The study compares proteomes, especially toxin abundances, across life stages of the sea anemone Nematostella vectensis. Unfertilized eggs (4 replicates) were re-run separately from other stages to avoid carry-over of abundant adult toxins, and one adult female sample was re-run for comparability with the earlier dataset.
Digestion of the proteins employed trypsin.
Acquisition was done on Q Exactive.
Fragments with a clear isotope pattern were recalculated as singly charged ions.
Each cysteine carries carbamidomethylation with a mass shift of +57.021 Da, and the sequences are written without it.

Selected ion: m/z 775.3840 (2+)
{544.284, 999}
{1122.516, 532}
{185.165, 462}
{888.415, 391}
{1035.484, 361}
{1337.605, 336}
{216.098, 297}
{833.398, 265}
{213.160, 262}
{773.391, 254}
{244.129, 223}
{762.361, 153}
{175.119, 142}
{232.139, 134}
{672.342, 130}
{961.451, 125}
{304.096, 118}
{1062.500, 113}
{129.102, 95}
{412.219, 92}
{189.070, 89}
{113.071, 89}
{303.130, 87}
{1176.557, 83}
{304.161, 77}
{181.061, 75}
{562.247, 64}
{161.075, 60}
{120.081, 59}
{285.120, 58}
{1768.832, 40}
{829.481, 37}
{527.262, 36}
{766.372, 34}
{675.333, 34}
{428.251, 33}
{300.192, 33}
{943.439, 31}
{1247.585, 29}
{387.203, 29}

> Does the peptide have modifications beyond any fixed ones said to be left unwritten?
No modification to report.

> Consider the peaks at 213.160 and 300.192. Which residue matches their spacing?
The spacing of 87.032 matches serine (S), whose residue mass is 87.032.

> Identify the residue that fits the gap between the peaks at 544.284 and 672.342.
Peak-to-peak difference 128.058; matches glutamine (Q), residue mass 128.059.

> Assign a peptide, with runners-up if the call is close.
  LVSQSFDTQPSQGR, very high, 99%

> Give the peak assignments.
y5 = 544.28, y10 = 1122.52, a2 = 185.17, y8 = 888.42, y9 = 1035.48, y12 = 1337.61, internal SQ = 216.10, b2 = 213.16, y7 = 773.39, y1 = 175.12, y2 = 232.14, y6 = 672.34, internal SQS = 303.13, Imm-F = 120.08, internal SQS-H2O = 285.12, y5-NH3 = 527.26, prec-H2O²⁺ = 766.37, b4 = 428.25, b3 = 300.19

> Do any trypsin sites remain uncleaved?
None present.

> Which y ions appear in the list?
y1, y2, y5, y6, y7, y8, y9, y10 and y12.

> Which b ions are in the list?
b2, b3 and b4.

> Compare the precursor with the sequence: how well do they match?
Theoretical m/z 775.3839; mass error +0.1 ppm.